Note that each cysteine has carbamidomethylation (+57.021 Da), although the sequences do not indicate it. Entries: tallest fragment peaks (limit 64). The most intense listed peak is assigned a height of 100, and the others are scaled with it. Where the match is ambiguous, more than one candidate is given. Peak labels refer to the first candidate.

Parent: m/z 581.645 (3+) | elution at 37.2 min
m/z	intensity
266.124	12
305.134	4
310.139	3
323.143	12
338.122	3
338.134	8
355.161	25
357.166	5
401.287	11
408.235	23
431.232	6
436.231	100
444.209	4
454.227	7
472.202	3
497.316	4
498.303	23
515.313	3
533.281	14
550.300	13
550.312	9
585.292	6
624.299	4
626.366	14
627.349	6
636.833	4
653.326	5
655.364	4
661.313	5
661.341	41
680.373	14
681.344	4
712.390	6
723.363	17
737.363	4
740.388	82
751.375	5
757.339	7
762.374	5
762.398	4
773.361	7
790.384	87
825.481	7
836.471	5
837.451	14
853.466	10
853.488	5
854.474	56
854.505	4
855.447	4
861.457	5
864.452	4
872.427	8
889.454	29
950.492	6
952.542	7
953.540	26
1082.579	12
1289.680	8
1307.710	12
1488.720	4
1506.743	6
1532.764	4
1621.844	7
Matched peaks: b2 = 266.124, b3-H2O = 305.134, b3 = 323.143, int PQE = 355.161, y3 = 401.287, a4 = 408.235, b4 = 436.231, int PQEV = 454.227, y4 = 498.303, b5 = 533.281, y5 = 627.349, b6 = 661.341, b7-NH3 = 773.361, b7 = 790.384, y7-H2O = 836.471, y7-NH3 = 837.451, y7 = 854.474, a8 = 861.457, b8-NH3 = 872.427, b8 = 889.454, y8 = 953.540, y9 = 1082.579, y11-H2O = 1289.680
Possible sequences:
  HQGLPQEVLNEN[-17.0265]LLR | tentative, 55%
  HQGLPQEVLN[-17.0265]ENLLR | doubtful, 15%

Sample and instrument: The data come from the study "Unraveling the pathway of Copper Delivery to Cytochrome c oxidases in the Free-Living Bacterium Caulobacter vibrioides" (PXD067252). The sample comes from Caulobacter vibrioides NA1000. Recorded for this sample: strain: NA1000; material: whole cells. Digest: trypsin. MS used: timsTOF Pro.